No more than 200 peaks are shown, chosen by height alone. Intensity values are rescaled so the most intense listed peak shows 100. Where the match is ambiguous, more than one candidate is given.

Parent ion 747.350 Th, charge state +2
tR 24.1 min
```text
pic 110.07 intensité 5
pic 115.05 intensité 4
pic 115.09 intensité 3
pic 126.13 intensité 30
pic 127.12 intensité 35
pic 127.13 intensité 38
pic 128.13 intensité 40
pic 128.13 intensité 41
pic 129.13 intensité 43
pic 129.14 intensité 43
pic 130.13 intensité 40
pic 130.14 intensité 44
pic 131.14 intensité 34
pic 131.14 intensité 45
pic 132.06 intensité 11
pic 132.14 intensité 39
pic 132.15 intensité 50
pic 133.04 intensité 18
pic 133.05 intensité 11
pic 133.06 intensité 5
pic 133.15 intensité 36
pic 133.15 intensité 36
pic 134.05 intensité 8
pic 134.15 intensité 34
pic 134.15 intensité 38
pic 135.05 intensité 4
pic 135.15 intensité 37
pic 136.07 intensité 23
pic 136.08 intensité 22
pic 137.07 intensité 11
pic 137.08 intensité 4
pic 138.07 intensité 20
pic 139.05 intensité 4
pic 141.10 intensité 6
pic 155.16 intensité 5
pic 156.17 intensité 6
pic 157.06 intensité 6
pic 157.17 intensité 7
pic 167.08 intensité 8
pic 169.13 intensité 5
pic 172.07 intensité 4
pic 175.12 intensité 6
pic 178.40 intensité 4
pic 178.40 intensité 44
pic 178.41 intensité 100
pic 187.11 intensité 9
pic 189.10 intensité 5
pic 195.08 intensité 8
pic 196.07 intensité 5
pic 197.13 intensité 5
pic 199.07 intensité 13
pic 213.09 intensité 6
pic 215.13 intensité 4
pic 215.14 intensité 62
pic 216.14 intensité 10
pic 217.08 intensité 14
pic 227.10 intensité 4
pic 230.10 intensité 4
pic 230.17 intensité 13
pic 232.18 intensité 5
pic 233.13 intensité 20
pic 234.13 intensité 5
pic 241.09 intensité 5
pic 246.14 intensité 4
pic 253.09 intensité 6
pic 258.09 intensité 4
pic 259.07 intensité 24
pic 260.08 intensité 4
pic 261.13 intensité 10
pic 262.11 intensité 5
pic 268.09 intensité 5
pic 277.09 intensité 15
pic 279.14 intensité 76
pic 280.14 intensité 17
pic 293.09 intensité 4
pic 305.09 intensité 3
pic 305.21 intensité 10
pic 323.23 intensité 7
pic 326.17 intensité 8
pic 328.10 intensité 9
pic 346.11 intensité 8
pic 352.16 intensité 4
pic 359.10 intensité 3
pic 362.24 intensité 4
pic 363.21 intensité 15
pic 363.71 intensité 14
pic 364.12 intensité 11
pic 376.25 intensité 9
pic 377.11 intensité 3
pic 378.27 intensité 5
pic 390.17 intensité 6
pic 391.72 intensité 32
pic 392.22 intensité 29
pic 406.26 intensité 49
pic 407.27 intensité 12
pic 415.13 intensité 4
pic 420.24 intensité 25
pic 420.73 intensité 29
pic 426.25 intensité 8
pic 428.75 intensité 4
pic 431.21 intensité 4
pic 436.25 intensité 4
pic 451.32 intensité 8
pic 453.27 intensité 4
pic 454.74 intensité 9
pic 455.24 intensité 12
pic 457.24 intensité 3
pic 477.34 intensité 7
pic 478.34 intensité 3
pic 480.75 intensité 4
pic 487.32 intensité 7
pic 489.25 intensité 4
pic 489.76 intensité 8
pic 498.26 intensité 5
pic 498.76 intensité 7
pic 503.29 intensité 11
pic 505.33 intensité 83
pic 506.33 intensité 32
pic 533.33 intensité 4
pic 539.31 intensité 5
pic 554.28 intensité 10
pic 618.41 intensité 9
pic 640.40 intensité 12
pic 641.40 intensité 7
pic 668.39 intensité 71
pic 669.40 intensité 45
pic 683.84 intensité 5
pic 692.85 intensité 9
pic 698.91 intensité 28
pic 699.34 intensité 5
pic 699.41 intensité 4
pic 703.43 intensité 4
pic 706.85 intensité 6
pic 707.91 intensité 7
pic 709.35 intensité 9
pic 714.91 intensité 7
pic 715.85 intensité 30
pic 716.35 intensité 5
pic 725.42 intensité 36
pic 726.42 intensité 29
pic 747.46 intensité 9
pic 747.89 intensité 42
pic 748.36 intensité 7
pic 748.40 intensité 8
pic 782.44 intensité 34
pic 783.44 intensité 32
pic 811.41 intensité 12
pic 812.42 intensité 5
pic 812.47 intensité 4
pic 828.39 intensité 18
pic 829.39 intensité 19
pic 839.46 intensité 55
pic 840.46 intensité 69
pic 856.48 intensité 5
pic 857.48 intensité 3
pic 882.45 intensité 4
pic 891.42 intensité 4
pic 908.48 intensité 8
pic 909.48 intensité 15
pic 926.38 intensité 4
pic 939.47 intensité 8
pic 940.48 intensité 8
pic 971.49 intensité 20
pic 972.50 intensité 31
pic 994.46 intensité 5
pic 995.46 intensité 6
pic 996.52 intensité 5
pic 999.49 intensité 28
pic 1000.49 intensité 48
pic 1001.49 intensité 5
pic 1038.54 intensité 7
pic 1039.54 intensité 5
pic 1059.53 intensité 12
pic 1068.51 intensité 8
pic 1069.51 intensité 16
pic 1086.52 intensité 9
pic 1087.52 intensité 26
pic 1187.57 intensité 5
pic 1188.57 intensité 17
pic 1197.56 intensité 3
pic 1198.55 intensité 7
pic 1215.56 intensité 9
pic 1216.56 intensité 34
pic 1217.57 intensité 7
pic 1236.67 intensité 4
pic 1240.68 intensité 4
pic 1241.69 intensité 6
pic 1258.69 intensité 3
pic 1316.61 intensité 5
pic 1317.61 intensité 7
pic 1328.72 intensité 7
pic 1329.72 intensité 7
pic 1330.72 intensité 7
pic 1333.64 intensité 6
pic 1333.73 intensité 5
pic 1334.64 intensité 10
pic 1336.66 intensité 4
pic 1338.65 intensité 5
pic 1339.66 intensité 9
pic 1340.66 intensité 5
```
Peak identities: 279.14 is y2+, 406.26 is b1+, 505.33 is b2+, 668.39 is b3+, 725.42 is b4+, 782.44 is b5+, 839.46 is b6+, 999.49 is b7+, 1086.52 is b8+, 1215.56 is b9+, 215.14 is y2-CH4SO+, 261.13 is y2-H2O+, 390.17 is y3-H2O+, 431.21 is y4-CH4SO+, 487.32 is b2-H2O+, 1068.51 is b8-H2O+, 1197.56 is b9-H2O+, 378.27 is a1+, 477.34 is a2+, 640.40 is a3+, 971.49 is a7+, 1187.57 is a9+, 172.07 is int(GGG), 305.09 is int(GC(+57.02)S), 346.11 is int(SEM(+15.99)-H2O), 359.10 is int(C(+57.02)SE-H2O), 364.12 is int(SEM(+15.99)), 377.11 is int(C(+57.02)SE), 133.04 is immonium C(cam), 136.08 is immonium Y, 305.21 is tag ion, 126.13 is reporter ion, 127.12 is reporter ion, 127.13 is reporter ion, 128.13 is reporter ion, 128.13 is reporter ion, 129.13 is reporter ion, 129.14 is reporter ion, 130.13 is reporter ion, 130.14 is reporter ion, 131.14 is reporter ion, 131.14 is reporter ion, 132.14 is reporter ion, 132.15 is reporter ion, 133.15 is reporter ion, 133.15 is reporter ion, 134.15 is reporter ion, 134.15 is reporter ion, 135.15 is reporter ion, 137.08 is immonium Y isotope, 216.14 is y2-CH4SO+ isotope, 280.14 is y2+ isotope, 407.27 is b1+ isotope, 478.34 is a2+ isotope, 506.33 is b2+ isotope, 641.40 is a3+ isotope, 669.40 is b3+ isotope, 726.42 is b4+ isotope, 783.44 is b5+ isotope
Best match: (+304.21)-TVYGGGC(+57.02)SEM(+15.99)L (0.99)
PTMs: a TMTpro tag on the N-terminus, carbamidomethylation on C7 and oxidation on M10 | Theoretical neutral mass: 1492.6863 Da | Explained intensity: 51% | Bonds covered: 9 of 10 | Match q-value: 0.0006 | Source protein: T-complex protein 1 subunit beta (CCT2, P78371) | Measured neutral mass: 1492.685 Da | Order not shown by the fragments: M10-L11

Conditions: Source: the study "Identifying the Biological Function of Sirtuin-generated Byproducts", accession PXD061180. Sample from Homo sapiens. Recorded for this sample: strain: HCT116; material: cell lysate; extract: soluble fraction after 48-58 °C heat gradient; multiplexed treatments: water control, O-acetyl-ADP-ribose, ADP-ribose, nicotinamide, NAD, AMP (1 mM each). The digesting enzyme was trypsin. Measured on Orbitrap Fusion Lumos (HCD).